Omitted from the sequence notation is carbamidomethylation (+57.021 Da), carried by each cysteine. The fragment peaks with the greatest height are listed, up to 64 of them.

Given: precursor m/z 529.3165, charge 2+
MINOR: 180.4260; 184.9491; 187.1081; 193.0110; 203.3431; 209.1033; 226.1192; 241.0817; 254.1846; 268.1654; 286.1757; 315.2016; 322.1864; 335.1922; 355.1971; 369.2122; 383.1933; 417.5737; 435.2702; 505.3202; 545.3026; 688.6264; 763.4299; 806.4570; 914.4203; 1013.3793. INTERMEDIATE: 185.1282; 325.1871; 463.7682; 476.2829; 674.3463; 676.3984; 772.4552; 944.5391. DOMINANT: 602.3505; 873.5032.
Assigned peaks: b2 185.1282 | b3-H2O 268.1654 | b3 286.1757 | b4-H2O 325.1871 | y3 335.1922 | TGLP internal 369.2122 | y10-H2O++ 463.7682 | y6 602.3505 | y8 772.4552 | y9 873.5032 | y10 944.5391
Ranked matches:
  IATGLPAVTSK [0.99]
Modified residues: none; Error: +0.5 ppm; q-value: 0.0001; Protein: Ribosomal protein L19 (CTHT_0047080, G0S9T3); Protein's organism: Chaetomium thermophilum; Observed mass: 1056.618 Da; Residues whose order the peaks leave open: G4-L5, P6-V8, T9-K11

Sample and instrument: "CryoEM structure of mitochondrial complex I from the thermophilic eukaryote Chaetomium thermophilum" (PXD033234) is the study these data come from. The origin of the sample is Thermochaetoides thermophila. Digestion of the proteins employed trypsin. Instrument: Orbitrap Fusion Lumos, HCD.